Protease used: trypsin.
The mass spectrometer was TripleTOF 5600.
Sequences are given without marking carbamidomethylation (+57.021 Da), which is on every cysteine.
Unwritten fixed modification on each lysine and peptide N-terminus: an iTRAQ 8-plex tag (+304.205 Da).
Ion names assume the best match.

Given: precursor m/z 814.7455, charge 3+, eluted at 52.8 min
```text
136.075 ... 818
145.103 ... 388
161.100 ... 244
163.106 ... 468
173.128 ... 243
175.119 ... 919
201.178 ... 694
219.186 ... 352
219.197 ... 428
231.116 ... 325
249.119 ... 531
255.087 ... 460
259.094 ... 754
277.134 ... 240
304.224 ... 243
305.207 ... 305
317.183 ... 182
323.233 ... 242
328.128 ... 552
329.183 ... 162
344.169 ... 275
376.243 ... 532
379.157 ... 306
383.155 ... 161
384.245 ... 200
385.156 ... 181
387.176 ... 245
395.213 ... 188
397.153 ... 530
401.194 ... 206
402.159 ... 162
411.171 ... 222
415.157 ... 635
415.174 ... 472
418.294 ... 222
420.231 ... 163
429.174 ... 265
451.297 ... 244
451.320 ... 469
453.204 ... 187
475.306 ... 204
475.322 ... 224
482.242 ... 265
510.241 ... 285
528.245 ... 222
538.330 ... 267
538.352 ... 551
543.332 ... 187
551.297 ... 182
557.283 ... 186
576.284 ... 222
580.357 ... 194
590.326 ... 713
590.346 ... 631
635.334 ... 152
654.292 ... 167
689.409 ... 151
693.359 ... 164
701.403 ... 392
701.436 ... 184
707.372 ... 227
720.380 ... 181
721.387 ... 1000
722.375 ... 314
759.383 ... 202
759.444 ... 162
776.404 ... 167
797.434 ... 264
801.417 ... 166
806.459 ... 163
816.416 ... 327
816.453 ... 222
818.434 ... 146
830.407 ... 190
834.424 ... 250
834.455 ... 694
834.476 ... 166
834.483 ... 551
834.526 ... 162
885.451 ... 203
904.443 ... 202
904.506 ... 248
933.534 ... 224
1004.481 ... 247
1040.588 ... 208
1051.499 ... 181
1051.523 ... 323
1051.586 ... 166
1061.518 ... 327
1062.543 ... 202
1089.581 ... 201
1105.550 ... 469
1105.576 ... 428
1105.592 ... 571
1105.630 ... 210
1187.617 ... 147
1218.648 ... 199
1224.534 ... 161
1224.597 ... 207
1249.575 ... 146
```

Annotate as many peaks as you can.
136.075 imm. Y
376.243 b1
451.320 y1
475.322 b2
538.352 y2
590.346 b3
701.403 y3
721.387 b4
816.453 y4
834.476 b5
933.534 b6
1061.518 y7
1105.592 b8
1218.648 b9
1224.597 y8

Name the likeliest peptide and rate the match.
AVDMLVGDIYGGMDYSK
Estimated confidence: 99%

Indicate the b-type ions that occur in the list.
b1, b2, b3, b4, b5, b6, b8 and b9.

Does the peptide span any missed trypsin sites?
None were missed.

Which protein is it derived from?
pantothenate kinase (Ahy_A03g011101, A0A445DPK0), residues 254 to 270 (shared; other genes: 1).

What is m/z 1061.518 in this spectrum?
The peak at m/z 1061.518 belongs to y7, i.e. the last 7 residues (GGMDYSK), charge 1+.